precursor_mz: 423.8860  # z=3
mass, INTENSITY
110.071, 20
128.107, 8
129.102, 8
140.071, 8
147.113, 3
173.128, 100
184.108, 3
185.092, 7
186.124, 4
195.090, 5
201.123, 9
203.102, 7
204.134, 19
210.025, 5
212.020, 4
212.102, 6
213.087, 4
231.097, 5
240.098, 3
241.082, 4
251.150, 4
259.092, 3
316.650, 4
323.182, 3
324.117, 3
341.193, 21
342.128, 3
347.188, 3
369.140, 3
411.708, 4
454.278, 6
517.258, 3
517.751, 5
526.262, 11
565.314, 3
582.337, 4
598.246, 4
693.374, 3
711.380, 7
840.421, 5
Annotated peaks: [(147.113, "y1"), (204.134, "y2"), (341.193, "y3"), (454.278, "y4"), (582.337, "y5"), (711.380, "y6"), (840.421, "y7"), (201.123, "b2"), (129.102, "y1-H2O"), (186.124, "y2-H2O"), (323.182, "y3-H2O"), (565.314, "y5-NH3"), (693.374, "y6-H2O"), (347.188, "y6-H2O++"), (411.708, "y7-H2O++"), (526.262, "y9-H2O++"), (173.128, "a2"), (203.102, "internal TE-CO"), (213.087, "internal TE-H2O"), (231.097, "internal TE"), (241.082, "internal EE-H2O"), (251.150, "internal IH"), (259.092, "internal EE"), (110.071, "H immonium")]
Leading candidate: SIQTEEQIHGK (confidence 99%)
Chemical formula: C53H88N16O20
Theoretical neutral mass: 1268.6361 Da
Error: +0.1 ppm
Intensity explained: 78%
Bond coverage: 8 of 10
From protein: Semenogelin-2 (SEMG2, Q02383)
Residues: 375-385
Measured neutral mass: 1268.636 Da
Order not shown by the fragments: S1-I2, Q3-T4

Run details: The biological source of the sample is Homo sapiens. Development of a multiplex selected reaction monitoring assay for 15 human tissue kallikreins using synthetic heavy-labeled peptides. Performance was tested on several mass spectrometers and on seminal plasma, sweat and cervico-vaginal fluid. Sample conditions: material: seminal plasma. Fragmentation method: HCD.